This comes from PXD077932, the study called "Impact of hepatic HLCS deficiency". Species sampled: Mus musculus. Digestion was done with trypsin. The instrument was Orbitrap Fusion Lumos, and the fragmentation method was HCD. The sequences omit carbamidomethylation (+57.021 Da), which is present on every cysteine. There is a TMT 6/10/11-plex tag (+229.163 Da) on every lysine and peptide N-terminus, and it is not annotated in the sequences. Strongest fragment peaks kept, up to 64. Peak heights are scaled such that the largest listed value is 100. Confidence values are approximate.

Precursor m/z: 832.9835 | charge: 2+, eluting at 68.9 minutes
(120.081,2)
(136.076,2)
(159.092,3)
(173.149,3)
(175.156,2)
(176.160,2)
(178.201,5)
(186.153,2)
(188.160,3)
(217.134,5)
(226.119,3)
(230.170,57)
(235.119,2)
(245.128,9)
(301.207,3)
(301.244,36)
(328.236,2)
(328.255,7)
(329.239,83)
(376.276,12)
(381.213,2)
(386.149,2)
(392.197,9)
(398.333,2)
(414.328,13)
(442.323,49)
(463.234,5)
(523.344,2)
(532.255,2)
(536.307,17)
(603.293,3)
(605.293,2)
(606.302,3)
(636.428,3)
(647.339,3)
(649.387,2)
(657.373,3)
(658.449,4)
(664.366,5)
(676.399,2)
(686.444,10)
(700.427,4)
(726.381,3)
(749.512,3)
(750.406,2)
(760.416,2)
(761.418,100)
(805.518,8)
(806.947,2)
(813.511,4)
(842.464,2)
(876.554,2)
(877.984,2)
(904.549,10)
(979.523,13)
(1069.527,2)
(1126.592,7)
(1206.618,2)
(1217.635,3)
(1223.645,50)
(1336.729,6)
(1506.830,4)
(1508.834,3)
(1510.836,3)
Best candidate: VIPFFAPQCK
Assignment confidence: 99%
Calculated monoisotopic mass: 1663.9526 Da
Matched intensity: 83%
Backbone bonds with an ion: 8 of 9
Organism: Mus musculus
Observed mass: 1663.952 Da
Ion assignments:
(120.081,2) immonium F
(136.076,2) unknown
(159.092,3) unknown
(173.149,3) unknown
(175.156,2) unknown
(176.160,2) unknown
(178.201,5) unknown
(186.153,2) unknown
(188.160,3) unknown
(217.134,5) PF-28 internal
(226.119,3) PQ internal
(230.170,57) cleaved tag
(235.119,2) unknown
(245.128,9) PF internal
(301.207,3) unknown
(301.244,36) a1
(328.236,2) unknown
(328.255,7) unknown
(329.239,83) b1
(376.276,12) y1
(381.213,2) unknown
(386.149,2) PQC internal
(392.197,9) PFF internal
(398.333,2) unknown
(414.328,13) a2
(442.323,49) b2
(463.234,5) PFFA internal
(523.344,2) unknown
(532.255,2) unknown
(536.307,17) y2
(603.293,3) unknown
(605.293,2) unknown
(606.302,3) unknown
(636.428,3) unknown
(647.339,3) y3-17
(649.387,2) unknown
(657.373,3) unknown
(658.449,4) a4
(664.366,5) y3
(676.399,2) unknown
(686.444,10) b4
(700.427,4) unknown
(726.381,3) unknown
(749.512,3) unknown
(750.406,2) unknown
(760.416,2) unknown
(761.418,100) y4
(805.518,8) unknown
(806.947,2) unknown
(813.511,4) unknown
(842.464,2) unknown
(876.554,2) a6
(877.984,2) unknown
(904.549,10) b6
(979.523,13) y6
(1069.527,2) unknown
(1126.592,7) y7
(1206.618,2) y8-17
(1217.635,3) unknown
(1223.645,50) y8
(1336.729,6) y9
(1506.830,4) unknown
(1508.834,3) unknown
(1510.836,3) unknown